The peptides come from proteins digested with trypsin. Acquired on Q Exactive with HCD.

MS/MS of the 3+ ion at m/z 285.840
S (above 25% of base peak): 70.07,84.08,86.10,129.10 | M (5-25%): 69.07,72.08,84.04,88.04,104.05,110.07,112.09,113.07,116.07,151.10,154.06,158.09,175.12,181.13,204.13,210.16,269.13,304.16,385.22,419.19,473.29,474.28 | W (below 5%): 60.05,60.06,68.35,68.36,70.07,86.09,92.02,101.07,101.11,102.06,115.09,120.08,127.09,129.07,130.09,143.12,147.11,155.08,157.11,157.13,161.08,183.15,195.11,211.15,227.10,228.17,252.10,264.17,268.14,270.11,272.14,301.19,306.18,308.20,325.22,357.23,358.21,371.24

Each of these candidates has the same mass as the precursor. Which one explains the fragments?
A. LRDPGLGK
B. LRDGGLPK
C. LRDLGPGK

C fits best. Matches among the b and y ions: 3 for A, 2 for B and 6 for C.

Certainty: 95%
Fragment annotation: 70.07 immonium P, 84.08 immonium K-NH3, 86.10 immonium L/I, 88.04 immonium D, 101.11 immonium K, 112.09 immonium R-NH3, 127.09 b2-NH3++, 129.10 y1-H2O, 130.09 y1-NH3, 147.11 y1, 151.10 y3++, 155.08 int(GP), 204.13 y2, 272.14 int(RD), 301.19 y3, 357.23 a3, 358.21 y4, 385.22 b3